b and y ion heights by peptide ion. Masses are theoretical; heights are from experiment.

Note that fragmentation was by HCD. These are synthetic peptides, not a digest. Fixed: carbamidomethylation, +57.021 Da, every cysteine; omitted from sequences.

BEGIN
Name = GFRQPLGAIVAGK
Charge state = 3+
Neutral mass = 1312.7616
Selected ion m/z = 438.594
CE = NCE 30
- 615.382[100] <y7>
- 293.658[47] <b5^2>
- 489.257[45] <b4>
- 374.240[34] <y4>
- 275.171[31] <y3>
- 147.113[21] <y1>
- 204.134[18] <y2>
- 487.324[17] <y5>
- 827.452[13] <b8>
- 555.343[11] <y11^2>
- 244.166[10] <y5^2>
- 558.361[9] <y6>
- 414.230[9] <b8^2>
- 350.200[8] <b6^2>
- 245.132[8] <b4^2>
- 361.198[8] <b3>
- 699.394[7] <b6>
- 756.415[6] <b7>
- 728.466[5] <y8>
- 205.097[4] <b2>
END

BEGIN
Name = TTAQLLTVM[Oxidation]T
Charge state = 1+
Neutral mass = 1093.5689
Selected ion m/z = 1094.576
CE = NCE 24
- 628.366[100] <b6>
- 828.483[82] <b8>
- 729.414[64] <b7>
- 580.301[56] <y5>
- 975.518[55] <b9>
- 693.385[51] <y6>
- 515.282[48] <b5>
- 467.217[29] <y4>
- 267.101[23] <y2>
- 402.198[18] <b4>
- 366.169[11] <y3>
- 821.444[11] <y7>
- 892.481[8] <y8>
- 203.103[2] <b2>
END

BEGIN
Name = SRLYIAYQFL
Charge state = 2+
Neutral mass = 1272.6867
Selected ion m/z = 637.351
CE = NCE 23
- 995.531[100] <b8>
- 279.170[53] <y2>
- 704.409[36] <b6>
- 867.472[32] <b7>
- 498.269[22] <b8^2>
- 571.803[21] <b9^2>
- 633.372[20] <b5>
- 434.240[15] <b7^2>
- 1142.599[12] <b9>
- 407.229[9] <y3>
- 132.102[7] <y1>
- 520.288[5] <b4>
- 570.292[4] <y4>
- 641.329[3] <y5>
- 352.708[2] <b6^2>
- 754.413[2] <y6>
- 244.140[1] <b2>
- 357.224[1] <b3>
END

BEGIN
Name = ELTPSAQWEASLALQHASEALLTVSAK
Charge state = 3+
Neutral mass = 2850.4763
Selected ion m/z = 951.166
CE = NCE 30
- 1254.658[100] <y24^2>
- 1063.068[81] <y20^2>
- 243.134[75] <b2>
- 905.507[57] <y18^2>
- 970.028[47] <y19^2>
- 1226.674[46] <y12>
- 1089.615[43] <y11>
- 1018.578[40] <y10>
- 305.182[37] <y3>
- 1206.132[35] <y23^2>
- 613.841[35] <y12^2>
- 1162.616[28] <y22^2>
- 1127.097[27] <y21^2>
- 505.298[27] <y5>
- 344.182[26] <b3>
- 618.382[24] <y6>
- 1354.733[23] <y13>
- 869.989[23] <y17^2>
- 1538.854[20] <y15>
- 769.930[19] <y15^2>
- 731.466[15] <y7>
- 218.150[15] <y2>
- 802.503[15] <y8>
- 1467.817[14] <y14>
- 404.250[14] <y4>
- 147.113[10] <y1>
- 1305.182[8] <y25^2>
- 734.412[8] <y14^2>
- 1738.970[5] <y17>
END

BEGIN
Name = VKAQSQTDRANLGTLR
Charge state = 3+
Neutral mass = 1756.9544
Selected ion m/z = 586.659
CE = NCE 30
- 765.903[100] <y14^2>
- 730.384[17] <y13^2>
- 666.355[14] <y12^2>
- 228.171[6] <b2>
- 450.772[5] <y8^2>
- 829.950[5] <y15^2>
- 622.839[3] <y11^2>
- 299.208[2] <b3>
- 175.119[2] <y1>
- 558.810[2] <y10^2>
- 744.436[1] <y7>
- 446.272[1] <y4>
- 508.286[1] <y9^2>
- 673.399[1] <y6>
- 735.887[1] <b14^2>
- 600.310[1] <b11^2>
- 858.432[1] <b8>
- 427.266[1] <b4>
- 743.405[1] <b7>
- 507.770[1] <b9^2>
- 656.852[1] <b12^2>
- 543.289[1] <b10^2>
- 288.203[1] <y2>
- 685.363[1] <b13^2>
- 389.251[1] <y3>
END

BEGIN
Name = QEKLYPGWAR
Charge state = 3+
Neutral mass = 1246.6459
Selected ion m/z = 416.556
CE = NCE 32
- 489.257[100] <y4>
- 586.310[94] <y5>
- 293.658[40] <y5^2>
- 432.235[31] <y3>
- 175.119[24] <y1>
- 246.156[18] <y2>
- 499.287[7] <b4>
- 749.373[7] <y6>
- 862.457[4] <y7>
- 662.351[3] <b5>
- 258.108[3] <b2>
- 386.203[2] <b3>
- 216.621[1] <y3^2>
END

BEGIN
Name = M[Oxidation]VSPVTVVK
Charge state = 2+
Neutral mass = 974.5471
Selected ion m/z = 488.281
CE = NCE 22
- 729.451[100] <y7>
- 247.111[53] <b2>
- 642.419[46] <y6>
- 334.143[24] <b3>
- 446.297[10] <y4>
- 147.113[8] <y1>
- 246.181[7] <y2>
- 828.519[7] <y8>
- 365.229[3] <y7^2>
- 321.713[3] <y6^2>
- 345.250[3] <y3>
- 530.264[1] <b5>
- 545.366[1] <y5>
- 631.312[1] <b6>
END

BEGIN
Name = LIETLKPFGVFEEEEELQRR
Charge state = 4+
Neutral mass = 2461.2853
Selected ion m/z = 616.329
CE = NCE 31
- 882.931[100] <y14^2>
- 746.046[37] <y18^3>
- 227.175[15] <b2>
- 682.826[11] <y10^2>
- 783.741[8] <y19^3>
- 760.871[8] <y12^2>
- 946.979[8] <y15^2>
- 631.655[8] <y15^3>
- 834.405[6] <y13^2>
- 703.032[6] <y17^3>
- 609.291[6] <y9^2>
- 544.770[5] <y8^2>
- 588.957[4] <y14^3>
- 175.119[3] <y1>
- 1003.521[3] <y16^2>
- 480.249[3] <y7^2>
- 415.728[2] <y6^2>
- 351.206[2] <y5^2>
- 732.360[2] <y11^2>
- 356.218[2] <b3>
- 286.685[1] <y4^2>
- 457.266[1] <b4>
- 1054.045[1] <y17^2>
- 572.363[1] <y4>
- 669.350[1] <y16^3>
- 455.553[1] <y10^3>
- 701.405[1] <y5>
- 830.448[1] <y6>
- 999.587[1] <b9>
- 1088.533[1] <y8>
- 959.490[1] <y7>
- 570.350[1] <b5>
- 331.220[1] <y2>
- 1098.656[1] <b10>
- 459.279[1] <y3>
- 1364.644[1] <y10>
- 1118.566[1] <y18^2>
- 230.143[1] <y3^2>
END

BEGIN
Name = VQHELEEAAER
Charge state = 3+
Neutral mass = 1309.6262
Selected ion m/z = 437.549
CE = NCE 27
- 446.236[100] <y4>
- 375.199[84] <y3>
- 575.278[82] <y5>
- 304.162[33] <y2>
- 304.164[33] <b5^2>
- 494.236[33] <b4>
- 607.320[32] <b5>
- 736.362[29] <b6>
- 175.119[28] <y1>
- 704.321[23] <y6>
- 368.685[15] <b6^2>
- 865.405[13] <b7>
- 365.193[12] <b3>
- 542.257[9] <y9^2>
- 433.206[8] <b7^2>
- 223.622[8] <y4^2>
- 188.103[6] <y3^2>
- 817.405[6] <y7>
- 606.286[4] <y10^2>
- 946.448[4] <y8>
- 247.622[4] <b4^2>
- 228.134[4] <b2>
- 936.442[2] <b8>
- 468.725[2] <b8^2>
END

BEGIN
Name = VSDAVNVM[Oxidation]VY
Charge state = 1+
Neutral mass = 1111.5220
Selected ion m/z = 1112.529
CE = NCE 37
- 373.172[100] <b4>
- 302.135[66] <b3>
- 586.283[29] <b6>
- 472.240[18] <b5>
- 187.108[14] <b2>
- 685.352[11] <b7>
- 428.185[8] <y3>
- 182.081[5] <y1>
- 281.150[4] <y2>
END

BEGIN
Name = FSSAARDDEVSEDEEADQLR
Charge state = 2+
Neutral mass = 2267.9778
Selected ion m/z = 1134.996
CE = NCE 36
- 416.262[100] <y3>
- 860.411[53] <y7>
- 175.119[52] <y1>
- 850.369[51] <b8>
- 1409.582[31] <b13>
- 1191.512[26] <y10>
- 602.326[25] <y5>
- 979.412[21] <b9>
- 735.342[19] <b7>
- 975.438[18] <y8>
- 1290.581[18] <y11>
- 1853.731[17] <b17>
- 1419.623[17] <y12>
- 731.368[15] <y6>
- 1078.480[13] <b10>
- 1294.555[12] <b12>
- 1534.650[10] <y13>
- 620.315[9] <b6>
- 288.203[9] <y2>
- 1649.677[9] <y14>
- 531.289[9] <y4>
- 1538.624[7] <b14>
- 1104.480[6] <y9>
- 235.108[5] <b2>
- 1667.667[5] <b15>
- 322.140[4] <b3>
- 705.294[3] <b13^2>
- 464.214[3] <b5>
- 1165.512[2] <b11>
- 974.430[2] <y17^2>
- 1061.462[2] <y19^2>
- 393.177[2] <b4>
- 834.337[2] <b15^2>
- 1017.946[2] <y18^2>
- 903.393[2] <y15^2>
- 1981.789[2] <b18>
END

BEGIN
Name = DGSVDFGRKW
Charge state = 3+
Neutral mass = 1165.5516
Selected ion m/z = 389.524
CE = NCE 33
- 347.195[100] <y5^2>
- 404.709[84] <y6^2>
- 808.410[68] <y6>
- 546.315[55] <y4>
- 693.383[45] <y5>
- 454.243[35] <y7^2>
- 173.056[29] <b2>
- 526.270[27] <y9^2>
- 205.097[16] <y1>
- 497.759[15] <y8^2>
- 489.293[15] <y3>
- 260.088[8] <b3>
- 273.661[6] <y4^2>
- 359.156[5] <b4>
- 333.192[5] <y2>
- 907.478[3] <y7>
- 245.150[1] <y3^2>
END